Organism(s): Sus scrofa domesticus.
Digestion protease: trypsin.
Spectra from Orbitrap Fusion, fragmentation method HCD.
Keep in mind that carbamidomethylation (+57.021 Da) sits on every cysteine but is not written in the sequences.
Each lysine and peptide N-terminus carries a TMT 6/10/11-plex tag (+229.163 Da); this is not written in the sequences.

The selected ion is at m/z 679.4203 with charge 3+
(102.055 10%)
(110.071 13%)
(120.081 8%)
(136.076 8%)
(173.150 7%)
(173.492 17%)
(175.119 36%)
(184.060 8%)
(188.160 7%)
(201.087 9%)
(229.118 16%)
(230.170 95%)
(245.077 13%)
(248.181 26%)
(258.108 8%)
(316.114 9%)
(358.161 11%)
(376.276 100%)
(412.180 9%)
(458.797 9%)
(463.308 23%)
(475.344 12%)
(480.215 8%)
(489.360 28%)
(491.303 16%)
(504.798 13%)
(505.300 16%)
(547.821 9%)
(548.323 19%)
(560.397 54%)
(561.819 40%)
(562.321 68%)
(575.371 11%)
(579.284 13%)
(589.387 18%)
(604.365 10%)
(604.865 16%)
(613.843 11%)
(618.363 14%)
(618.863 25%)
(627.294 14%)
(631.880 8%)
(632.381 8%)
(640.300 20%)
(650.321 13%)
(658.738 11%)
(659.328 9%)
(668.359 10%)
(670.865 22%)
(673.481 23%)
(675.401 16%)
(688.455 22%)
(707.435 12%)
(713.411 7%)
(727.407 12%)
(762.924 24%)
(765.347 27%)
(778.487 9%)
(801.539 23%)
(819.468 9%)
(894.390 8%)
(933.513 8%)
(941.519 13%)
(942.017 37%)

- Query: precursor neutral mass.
  By the relation M = (m/z − 1.00728) × 3, M is 2035.239 Da.

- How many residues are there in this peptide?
  Length: 12 residues.

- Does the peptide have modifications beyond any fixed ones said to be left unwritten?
  No, nothing to report.

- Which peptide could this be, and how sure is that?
  KGSYNNIIVNVK [near certain]

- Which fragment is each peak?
  m/z 136.076: immonium Y
m/z 230.170: whole tag
m/z 376.276: y1
m/z 475.344: y2
m/z 504.798: b5++
m/z 505.300: b5++ 13C
m/z 561.819: b6++
m/z 589.387: y3
m/z 618.363: b7++
m/z 688.455: y4
m/z 801.539: y5

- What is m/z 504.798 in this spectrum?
  The peak at m/z 504.798 is the ion b5++, which here means the first 5 residues (KGSYN), charge 2+.

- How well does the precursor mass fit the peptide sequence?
  Theoretical m/z 679.4206; mass error -0.4 ppm.

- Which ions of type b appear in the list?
  b5, b6 and b7.

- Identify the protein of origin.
  Laminin subunit alpha-2 (A0A8D1AS40), residues 2273 to 2284 (other genes whose proteins hold it: 17).